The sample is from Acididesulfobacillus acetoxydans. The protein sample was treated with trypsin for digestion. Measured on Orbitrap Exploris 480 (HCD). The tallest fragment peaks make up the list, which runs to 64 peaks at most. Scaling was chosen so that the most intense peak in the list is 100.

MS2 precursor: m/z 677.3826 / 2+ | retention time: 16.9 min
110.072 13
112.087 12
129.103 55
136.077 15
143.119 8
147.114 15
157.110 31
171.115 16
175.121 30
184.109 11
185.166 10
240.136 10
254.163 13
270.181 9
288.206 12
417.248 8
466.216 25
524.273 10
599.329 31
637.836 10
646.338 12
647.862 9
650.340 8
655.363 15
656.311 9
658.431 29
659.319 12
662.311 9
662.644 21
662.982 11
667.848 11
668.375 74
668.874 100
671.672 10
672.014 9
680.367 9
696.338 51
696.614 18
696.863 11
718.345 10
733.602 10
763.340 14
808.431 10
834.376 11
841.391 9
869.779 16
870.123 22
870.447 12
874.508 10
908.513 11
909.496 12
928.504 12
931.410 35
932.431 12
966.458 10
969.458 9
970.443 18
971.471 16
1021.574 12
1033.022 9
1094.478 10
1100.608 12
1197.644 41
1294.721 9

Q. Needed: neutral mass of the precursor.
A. The m/z less the proton mass (1.00728), all multiplied by 2, is 1352.751 Da.

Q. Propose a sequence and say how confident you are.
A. RPPETDLVLTGR - 99%

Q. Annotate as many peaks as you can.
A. 112.087 is imm R-NH3; 157.110 is y1-H2O; 175.121 is y1; 254.163 is b2; 599.329 is y11++; 658.431 is y6; 668.375 is prec-H2O++; 668.874 is prec-NH3++; 696.338 is b6; 874.508 is y8; 1021.574 is b9; 1100.608 is y10

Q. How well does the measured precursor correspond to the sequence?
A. Calculation gives m/z 677.3779, hence an error of +7.0 ppm.

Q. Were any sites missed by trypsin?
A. No missed cleavages.